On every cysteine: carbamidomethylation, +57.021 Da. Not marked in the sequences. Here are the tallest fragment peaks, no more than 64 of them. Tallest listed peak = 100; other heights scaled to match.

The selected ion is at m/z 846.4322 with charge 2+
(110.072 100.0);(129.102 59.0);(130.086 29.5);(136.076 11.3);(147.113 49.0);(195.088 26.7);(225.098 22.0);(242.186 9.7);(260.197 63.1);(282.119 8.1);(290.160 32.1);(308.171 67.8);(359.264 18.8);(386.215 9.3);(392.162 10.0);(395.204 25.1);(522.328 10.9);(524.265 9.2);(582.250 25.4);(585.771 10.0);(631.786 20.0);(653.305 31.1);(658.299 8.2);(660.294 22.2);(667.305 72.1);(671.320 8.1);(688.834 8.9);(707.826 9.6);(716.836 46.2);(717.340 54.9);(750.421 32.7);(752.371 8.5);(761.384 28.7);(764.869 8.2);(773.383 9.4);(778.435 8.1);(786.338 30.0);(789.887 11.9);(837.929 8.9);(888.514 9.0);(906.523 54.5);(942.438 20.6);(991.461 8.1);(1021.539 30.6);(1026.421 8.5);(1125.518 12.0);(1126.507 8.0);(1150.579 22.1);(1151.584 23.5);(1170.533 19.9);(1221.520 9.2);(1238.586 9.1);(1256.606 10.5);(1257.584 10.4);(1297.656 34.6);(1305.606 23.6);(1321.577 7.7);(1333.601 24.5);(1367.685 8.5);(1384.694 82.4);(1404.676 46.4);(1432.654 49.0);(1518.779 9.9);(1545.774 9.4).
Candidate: IGHSFEN[Deamidated]RPMYVLK
Posterior probability: 99%
PTMs: deamidation on N7
Theoretical neutral mass: 1690.8501 Da
Error: -0.2 ppm
Matched intensity: 88%
Bonds covered: 12 of 13
From protein: Carboxypeptidase A4 (CPA4, Q9UI42)
Location: 149-162
Neutral mass: 1690.850 Da
Stretches of unproven order: P9-M10
What each peak is: 110.072 immonium H, 1384.694 y11, 667.305 b11^2, 308.171 b3, 260.197 y2, 129.102 y1-H2O, 717.340 b12^2 isotope, 906.523 y7, 1432.654 b12, 147.113 y1, 1404.676 a12, 716.836 b12^2, 1297.656 y10, 750.421 y6, 290.160 b3-H2O, 653.305 b6-H2O, 1021.539 y8, 786.338 b7, 130.086 y1-NH3, 761.384 y12^2, 195.088 internal GH, 395.204 b4, 1333.601 b11, 1305.606 a11, 1151.584 y9 isotope, 1150.579 y9, 225.098 internal HS, 942.438 b8, 1170.533 b10, 359.264 y3, 789.887 y13^2, 136.076 immonium Y, 522.328 y4, 585.771 b10^2, 392.162 internal PMY, 242.186 y2-H2O, 707.826 b12-H2O^2, 1545.774 b13, 773.383 b13^2, 524.265 b5-H2O, 837.929 p-NH3^2, 752.371 y12-H2O^2, 1367.685 y11-NH3, 764.869 b13-NH3^2, 658.299 b11-H2O^2, 671.320 b6, 282.119 internal GHS

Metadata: The sample was taken from Homo sapiens. The enzyme used for digestion was trypsin. Fragmentation by HCD.